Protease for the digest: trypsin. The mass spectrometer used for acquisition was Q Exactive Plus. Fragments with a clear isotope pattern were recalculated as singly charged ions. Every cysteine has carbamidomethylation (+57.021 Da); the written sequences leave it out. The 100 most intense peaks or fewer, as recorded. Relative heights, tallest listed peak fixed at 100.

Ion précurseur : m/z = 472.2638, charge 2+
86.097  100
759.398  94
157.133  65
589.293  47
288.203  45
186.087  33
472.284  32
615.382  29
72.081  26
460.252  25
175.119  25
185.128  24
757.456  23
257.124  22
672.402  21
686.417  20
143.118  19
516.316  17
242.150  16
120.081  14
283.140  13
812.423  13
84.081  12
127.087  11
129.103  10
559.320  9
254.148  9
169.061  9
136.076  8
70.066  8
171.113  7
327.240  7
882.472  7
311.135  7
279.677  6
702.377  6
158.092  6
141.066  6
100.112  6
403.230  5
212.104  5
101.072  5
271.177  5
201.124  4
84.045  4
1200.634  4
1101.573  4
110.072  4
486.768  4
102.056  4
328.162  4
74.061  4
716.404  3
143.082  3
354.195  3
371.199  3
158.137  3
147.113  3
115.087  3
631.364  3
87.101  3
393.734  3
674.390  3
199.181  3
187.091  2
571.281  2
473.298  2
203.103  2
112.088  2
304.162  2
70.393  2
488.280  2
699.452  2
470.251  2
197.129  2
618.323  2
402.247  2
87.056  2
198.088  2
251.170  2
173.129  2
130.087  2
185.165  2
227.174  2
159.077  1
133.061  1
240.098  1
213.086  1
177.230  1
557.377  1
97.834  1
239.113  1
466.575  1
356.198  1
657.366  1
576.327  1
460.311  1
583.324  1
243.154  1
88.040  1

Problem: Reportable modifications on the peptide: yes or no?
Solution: Negative.

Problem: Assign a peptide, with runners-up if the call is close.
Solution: ALGIEGVER
Confidence: 99%

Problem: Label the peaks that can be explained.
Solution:
175.119 y1+
304.162 y2+
403.230 y3+
460.252 y4+
589.293 y5+
702.377 y6+
759.398 y7+
185.128 b2+
242.150 b3+
158.092 y1-NH3+
571.281 y5-H2O+
371.199 y7-H2O++
157.133 a2+
143.118 LG-CO internal
171.113 LG internal
72.081 imm V
84.045 imm E-H2O
86.097 imm L/I
102.056 imm E
112.088 imm R-NH3
87.101 imm L/I isotope
158.137 a2+ isotope
243.154 b3+ isotope

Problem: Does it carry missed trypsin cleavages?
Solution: None present.

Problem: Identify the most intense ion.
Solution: The ion at m/z 86.097 is imm L/I, corresponding to the immonium ion of leucine or isoleucine.